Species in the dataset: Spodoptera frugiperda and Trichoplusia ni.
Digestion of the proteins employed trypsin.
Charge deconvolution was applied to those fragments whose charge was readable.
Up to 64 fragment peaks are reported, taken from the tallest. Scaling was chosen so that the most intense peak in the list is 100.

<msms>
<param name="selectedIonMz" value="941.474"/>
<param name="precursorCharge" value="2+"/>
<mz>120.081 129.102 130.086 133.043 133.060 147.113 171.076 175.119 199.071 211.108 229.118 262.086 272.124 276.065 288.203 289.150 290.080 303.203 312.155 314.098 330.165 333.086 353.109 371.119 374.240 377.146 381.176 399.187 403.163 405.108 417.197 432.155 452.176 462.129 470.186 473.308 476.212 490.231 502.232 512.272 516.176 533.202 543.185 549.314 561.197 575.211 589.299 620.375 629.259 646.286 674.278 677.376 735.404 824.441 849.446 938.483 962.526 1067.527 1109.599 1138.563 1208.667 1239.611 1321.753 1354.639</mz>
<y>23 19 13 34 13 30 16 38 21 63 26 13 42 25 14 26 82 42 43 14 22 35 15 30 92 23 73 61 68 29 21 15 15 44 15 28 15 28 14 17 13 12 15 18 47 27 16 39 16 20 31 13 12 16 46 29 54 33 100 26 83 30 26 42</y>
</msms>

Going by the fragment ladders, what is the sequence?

For precursor m/z 941.474 and charge 2+: neutral mass 1880.933 Da.

y-ion series, C-terminus onward, starting at 19.018 (water plus a proton):
y1 147.113: +128.095 = K
y ion 303.203: +156.090 = possibly R, or G + V (order not shown)
y ion 374.240: +71.037 = A
y ion 473.308: +99.068 = V
y ion 620.375: +147.067 = F
y ion 735.404: +115.029 = D
y ion 849.446: +114.042 = N
y ion 962.526: +113.080 = L/I
y ion 1109.599: +147.073 = F
y ion 1208.667: +99.068 = V
y ion 1321.753: +113.086 = L/I
Between the last y ion and the whole peptide (MH+): 560.19 = a stretch of undetermined residues

b series | from N-terminus | start H+ (1.007):
b ion 272.124: +271.117 = possibly D + R (order not shown)
b ion 432.155: +160.031 = C(+57.02)
b ion 561.197: +129.042 = E
b ion 674.278: +113.081 = L/I

Sequence with mass gaps: <271.117>C[Carbamidomethyl]ELVFLNDFVA<156.090>K. Each L may be isoleucine.

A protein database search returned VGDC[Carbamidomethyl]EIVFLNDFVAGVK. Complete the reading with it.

VGD weighs 271.117, for the gap of 271.117.
GV weighs 156.090, for the gap of 156.090.
Total: 1880.934 Da calculated, 1880.933 Da from the precursor.

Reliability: 99%
Identified fragments:
147.113,y1 +K
303.203,y3 +GV
374.240,y4 +A
473.308,y5 +V
620.375,y6 +F
735.404,y7 +D
849.446,y8 +N
962.526,y9 +L
1109.599,y10 +F
1208.667,y11 +V
1321.753,y12 +I
272.124,b3 +VGD
432.155,b4 +C[Carbamidomethyl]
561.197,b5 +E
674.278,b6 +I
130.086,y1-NH3
543.185,b5-H2O
129.102,a2
533.202,a5
646.286,a6
333.086,int. GDC[Carbamidomethyl]
377.146,int. NDF
403.163,int. C[Carbamidomethyl]EI
405.108,int. DC[Carbamidomethyl]E
462.129,int. GDC[Carbamidomethyl]E
476.212,int. NDFV
490.231,int. FLND
502.232,int. C[Carbamidomethyl]EIV
120.081,immonium F
133.043,immonium C(cam)